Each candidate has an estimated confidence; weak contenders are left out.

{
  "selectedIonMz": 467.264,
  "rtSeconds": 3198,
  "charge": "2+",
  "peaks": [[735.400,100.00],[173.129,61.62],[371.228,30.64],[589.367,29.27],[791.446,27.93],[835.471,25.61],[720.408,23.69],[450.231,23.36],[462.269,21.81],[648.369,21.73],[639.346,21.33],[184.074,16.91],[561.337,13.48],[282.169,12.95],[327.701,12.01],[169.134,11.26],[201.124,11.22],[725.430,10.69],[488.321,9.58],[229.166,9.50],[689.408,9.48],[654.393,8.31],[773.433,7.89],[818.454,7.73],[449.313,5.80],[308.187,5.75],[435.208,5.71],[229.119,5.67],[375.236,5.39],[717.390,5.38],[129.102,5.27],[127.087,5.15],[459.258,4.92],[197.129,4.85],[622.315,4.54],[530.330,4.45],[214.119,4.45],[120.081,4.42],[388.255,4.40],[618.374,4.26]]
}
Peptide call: AAAMTLRTV (high)
Elemental formula: C39H72N12O12S
Matched intensity: 20%
Bonds covered: 5 of 8
Source protein: Ubiquitin-conjugating enzyme E2 K (UBE2K, P61086)
Taxon: Homo sapiens
Observed mass: 932.513 Da
Peaks accounted for: y3 = 375.236, y4 = 488.321, y5 = 589.367, y6 = 720.408, y7 = 791.446, b3 = 214.119, y2-H2O = 201.124, y7-H2O = 773.433

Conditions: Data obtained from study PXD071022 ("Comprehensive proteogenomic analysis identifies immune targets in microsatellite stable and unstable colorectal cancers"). This sample is of Homo sapiens origin. Conditions of this sample: material: primary tumor tissue (colon); clinical group: colorectal adenocarcinoma; extract: HLA class I peptides (W6/32 immunoprecipitation). Protease digestion: not performed. Data acquired on Orbitrap Ascend.